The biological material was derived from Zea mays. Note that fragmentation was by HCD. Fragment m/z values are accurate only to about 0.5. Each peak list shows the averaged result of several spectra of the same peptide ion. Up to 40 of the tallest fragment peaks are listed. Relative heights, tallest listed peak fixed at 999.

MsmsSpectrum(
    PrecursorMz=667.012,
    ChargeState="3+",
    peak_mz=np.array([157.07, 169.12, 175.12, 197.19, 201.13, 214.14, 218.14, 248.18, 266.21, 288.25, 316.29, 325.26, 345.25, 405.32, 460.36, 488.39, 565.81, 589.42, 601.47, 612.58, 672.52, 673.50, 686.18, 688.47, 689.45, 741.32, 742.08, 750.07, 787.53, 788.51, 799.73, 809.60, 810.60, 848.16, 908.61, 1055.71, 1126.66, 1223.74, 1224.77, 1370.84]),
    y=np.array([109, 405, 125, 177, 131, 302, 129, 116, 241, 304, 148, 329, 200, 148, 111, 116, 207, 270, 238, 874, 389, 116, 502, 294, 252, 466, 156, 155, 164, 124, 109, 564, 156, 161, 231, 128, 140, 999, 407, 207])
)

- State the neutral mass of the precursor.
  Take the m/z, subtract 1.00728, multiply what remains by 3, and you get 1998.014 Da.

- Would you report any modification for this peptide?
  Yes. What should be reported: carbamidomethylation on C2.

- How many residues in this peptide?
  Residue count: 18.

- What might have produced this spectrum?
    GC(cam)SPVQFPAFVHALAELR 99%

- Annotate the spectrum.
  y1: 175.12
y2: 288.25
y4: 488.39
y5: 601.47
y6: 672.52
y7: 809.60
y7++: 405.32
y8: 908.61
y9: 1055.71
y10: 1126.66
y11: 1223.74
y11++: 612.58
y12: 1370.84
y12++: 686.18
y13++: 750.07
y14++: 799.73
y15++: 848.16
y15+++: 565.81
b2: 218.14
y6 iso1: 673.50
y7 iso1: 810.60
y11 iso1: 1224.77